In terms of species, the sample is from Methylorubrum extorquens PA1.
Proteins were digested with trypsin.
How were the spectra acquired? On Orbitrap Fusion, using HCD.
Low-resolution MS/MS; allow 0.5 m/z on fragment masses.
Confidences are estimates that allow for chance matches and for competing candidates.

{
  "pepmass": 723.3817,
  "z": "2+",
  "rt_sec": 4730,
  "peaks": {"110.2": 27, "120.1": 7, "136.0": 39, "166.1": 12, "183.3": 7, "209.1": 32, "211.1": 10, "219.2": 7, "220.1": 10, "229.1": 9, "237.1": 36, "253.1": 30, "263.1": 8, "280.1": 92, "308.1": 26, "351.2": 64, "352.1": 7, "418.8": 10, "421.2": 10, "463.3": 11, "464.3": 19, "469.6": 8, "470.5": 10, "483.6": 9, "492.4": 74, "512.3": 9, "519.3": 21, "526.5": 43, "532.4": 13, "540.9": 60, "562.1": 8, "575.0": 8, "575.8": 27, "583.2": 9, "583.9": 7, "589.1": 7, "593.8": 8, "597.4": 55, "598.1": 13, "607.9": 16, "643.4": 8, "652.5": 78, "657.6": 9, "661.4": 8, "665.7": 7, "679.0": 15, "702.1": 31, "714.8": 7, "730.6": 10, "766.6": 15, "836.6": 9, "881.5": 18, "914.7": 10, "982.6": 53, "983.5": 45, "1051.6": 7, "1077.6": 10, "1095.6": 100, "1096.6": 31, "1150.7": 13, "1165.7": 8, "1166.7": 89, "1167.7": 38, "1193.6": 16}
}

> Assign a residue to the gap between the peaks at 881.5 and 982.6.
The gap equals 101.1 and corresponds to threonine (T), which has a residue mass of 101.0.

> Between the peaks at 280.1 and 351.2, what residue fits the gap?
The gap is 71.1, which matches alanine (A), residue mass 71.0.

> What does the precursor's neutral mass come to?
The calculation (m/z − 1.00728) × 2 returns 1444.749 Da.

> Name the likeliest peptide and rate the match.
1. [+43.0058]-VHALTDRFPIYA 85%
2. other 15%

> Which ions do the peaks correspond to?
Imm-H = 110.2, Imm-F = 120.1, Imm-Y = 136.0, y(2) = 253.1, b(2)-NH3 = 263.1, b(2) = 280.1, b(3) = 351.2, b(3) M+1 = 352.1, b(7)++ = 418.8, y(4) = 463.3, b(4) = 464.3, b(9)++ = 540.9, y(10)-H2O++ = 575.0, y(10)++ = 583.9, b(10)++ = 597.4, y(11)-H2O++ = 643.4, y(11)++ = 652.5, b(11)++ = 679.0, y(6) = 766.6, y(7) = 881.5, y(8) = 982.6, y(9)-H2O = 1077.6, y(9) = 1095.6, y(9) M+1 = 1096.6, a(10) = 1165.7, y(10) = 1166.7, y(10) M+1 = 1167.7, b(10) = 1193.6

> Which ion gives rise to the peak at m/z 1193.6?
That's b(10) at m/z 1193.6, in other words the first 10 residues (VHALTDRFPI), charge 1+.